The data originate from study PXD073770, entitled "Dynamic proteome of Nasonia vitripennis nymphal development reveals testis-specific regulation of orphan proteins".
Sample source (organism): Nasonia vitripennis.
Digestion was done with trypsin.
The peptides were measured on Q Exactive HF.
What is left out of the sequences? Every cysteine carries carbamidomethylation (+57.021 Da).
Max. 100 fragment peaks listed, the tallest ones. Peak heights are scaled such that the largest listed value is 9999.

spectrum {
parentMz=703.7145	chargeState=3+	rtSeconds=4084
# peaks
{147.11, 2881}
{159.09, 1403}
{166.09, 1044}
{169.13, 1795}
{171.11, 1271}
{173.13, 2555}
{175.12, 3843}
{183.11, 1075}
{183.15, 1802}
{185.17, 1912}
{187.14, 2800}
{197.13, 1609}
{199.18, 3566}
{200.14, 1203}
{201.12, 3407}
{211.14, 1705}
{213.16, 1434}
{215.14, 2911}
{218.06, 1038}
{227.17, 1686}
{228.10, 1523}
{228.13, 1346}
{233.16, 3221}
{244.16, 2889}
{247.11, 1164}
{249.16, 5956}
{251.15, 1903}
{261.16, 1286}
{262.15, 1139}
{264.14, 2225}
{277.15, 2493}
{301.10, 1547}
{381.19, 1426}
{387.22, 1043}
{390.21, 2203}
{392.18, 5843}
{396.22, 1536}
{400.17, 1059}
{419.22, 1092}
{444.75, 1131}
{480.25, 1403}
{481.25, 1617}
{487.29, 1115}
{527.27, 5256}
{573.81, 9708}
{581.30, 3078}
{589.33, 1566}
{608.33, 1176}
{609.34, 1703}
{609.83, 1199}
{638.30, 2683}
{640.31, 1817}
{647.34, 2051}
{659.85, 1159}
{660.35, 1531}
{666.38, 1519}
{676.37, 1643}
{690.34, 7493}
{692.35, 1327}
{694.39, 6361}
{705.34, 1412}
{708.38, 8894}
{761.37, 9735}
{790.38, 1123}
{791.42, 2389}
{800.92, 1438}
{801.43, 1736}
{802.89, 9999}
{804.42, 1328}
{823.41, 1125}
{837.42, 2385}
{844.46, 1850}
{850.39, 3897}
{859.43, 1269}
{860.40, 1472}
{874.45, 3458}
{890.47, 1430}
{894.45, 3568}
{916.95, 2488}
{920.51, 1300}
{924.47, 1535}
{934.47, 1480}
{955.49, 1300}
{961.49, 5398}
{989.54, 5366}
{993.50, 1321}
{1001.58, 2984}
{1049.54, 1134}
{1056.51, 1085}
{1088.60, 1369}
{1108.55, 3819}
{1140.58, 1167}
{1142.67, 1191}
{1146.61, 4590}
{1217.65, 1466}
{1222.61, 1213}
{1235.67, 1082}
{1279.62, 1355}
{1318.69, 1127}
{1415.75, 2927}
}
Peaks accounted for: y1 (175.12) | a2 (187.14) | b2-18 (197.13) | b2 (215.14) | a3 (244.16) | y2 (262.15) | y4(2+) (264.14) | y6(2+) (381.19) | b8-18(2+) (387.22) | y3 (390.21) | b8(2+) (396.22) | b9(2+) (444.75) | y8(2+) (481.25) | y4 (527.27) | b6 (581.30) | b12-18(2+) (609.34) | y11(2+) (659.85) | y11(2+)+i (660.35) | b7-18 (676.37) | y5 (690.34) | b7 (694.39) | y12(2+) (708.38) | y6 (761.37) | y7 (874.45) | y8 (961.49) | b10 (1001.58) | y9 (1108.55) | b12-18 (1217.65) | b12 (1235.67) | y11 (1318.69) | y12 (1415.75)
Best candidate: LTGTAHLPPIFSLAYHQSR
Match confidence: very strong, 99%
Modified residues: none; Formula: C97H149N27O26; Theoretical neutral mass: 2108.1167 Da; Error: +2.4 ppm; Share of listed intensity explained: 39%; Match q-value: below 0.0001; Source protein: Glucosidase II subunit alpha (A0A7M6URH4); Location: 364-382; Species: Nasonia vitripennis; Observed mass: 2108.122 Da; Order not shown by the fragments: L1-T2, G3-H6
Apparently also in the isolation window: YLDIPVEGPFKPDHYRY (3+), giving b2 (277.15) | b3 (392.18) | y4 (638.30) | y6 (850.39) | y10 (1279.62)